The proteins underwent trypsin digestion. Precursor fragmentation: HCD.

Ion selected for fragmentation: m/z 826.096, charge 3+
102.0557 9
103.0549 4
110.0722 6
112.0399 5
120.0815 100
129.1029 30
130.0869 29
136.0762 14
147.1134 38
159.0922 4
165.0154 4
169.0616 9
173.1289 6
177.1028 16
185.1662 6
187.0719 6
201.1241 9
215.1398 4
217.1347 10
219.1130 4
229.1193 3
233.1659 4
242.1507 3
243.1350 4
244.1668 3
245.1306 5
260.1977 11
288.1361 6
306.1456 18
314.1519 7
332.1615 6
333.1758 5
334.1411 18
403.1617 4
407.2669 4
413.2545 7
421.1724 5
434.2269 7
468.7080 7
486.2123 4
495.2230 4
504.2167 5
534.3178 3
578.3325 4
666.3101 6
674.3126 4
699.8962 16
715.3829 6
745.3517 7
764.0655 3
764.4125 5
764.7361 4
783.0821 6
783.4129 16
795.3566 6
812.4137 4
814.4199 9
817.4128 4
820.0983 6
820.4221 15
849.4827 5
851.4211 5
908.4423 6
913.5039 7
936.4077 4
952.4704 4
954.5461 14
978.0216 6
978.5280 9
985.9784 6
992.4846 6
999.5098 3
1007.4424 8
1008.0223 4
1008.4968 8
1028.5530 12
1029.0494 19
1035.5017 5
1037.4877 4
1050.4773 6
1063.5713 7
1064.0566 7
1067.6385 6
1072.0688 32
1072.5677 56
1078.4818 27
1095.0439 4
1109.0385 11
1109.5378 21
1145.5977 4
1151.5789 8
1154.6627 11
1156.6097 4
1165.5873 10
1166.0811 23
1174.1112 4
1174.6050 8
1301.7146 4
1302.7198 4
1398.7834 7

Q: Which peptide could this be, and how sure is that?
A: (+42.01)-SGFSTEERAAPFSLEYRVFLK
ID confidence: 99%
Other possibilities: none in contention

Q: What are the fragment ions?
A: y1 = 147.1134 | y2 = 260.1977 | y3 = 407.2669 | y6++ = 413.2545 | y7 = 954.5461 | y8 = 1067.6385 | y8++ = 534.3178 | y9 = 1154.6627 | y11 = 1398.7834 | y11++ = 699.8962 | y15++ = 913.5039 | y16++ = 978.0216 | y17++ = 1028.5530 | y18++ = 1072.0688 | y19++ = 1145.5977 | y19+++ = 764.0655 | y20++ = 1174.1112 | y20+++ = 783.0821 | b2 = 187.0719 | b3 = 334.1411 | b4 = 421.1724 | b8 = 936.4077 | b8++ = 468.7080 | b9 = 1007.4424 | b10 = 1078.4818 | b17++ = 985.9784 | b18++ = 1035.5017 | b19++ = 1109.0385 | b20++ = 1165.5873 | y1-H2O = 129.1029 | y1-NH3 = 130.0869 | b2-H2O = 169.0616 | b4-H2O = 403.1617 | b9-H2O++ = 495.2230 | a1 = 102.0557 | a3 = 306.1456 | parent-NH3+++ = 820.4221 | SL-CO internal = 173.1289 | SL internal = 201.1241 | LE-CO internal = 215.1398 | PF-CO internal = 217.1347 | LE internal = 243.1350 | PF internal = 245.1306 | PFS-H2O internal = 314.1519 | PFS internal = 332.1615 | immonium F = 120.0815 | immonium Y = 136.0762 | y20+++ isotope = 783.4129 | y16++ isotope = 978.5280 | y17++ isotope = 1029.0494 | y18++ isotope = 1072.5677 | b19++ isotope = 1109.5378 | b20++ isotope = 1166.0811 | y20++ isotope = 1174.6050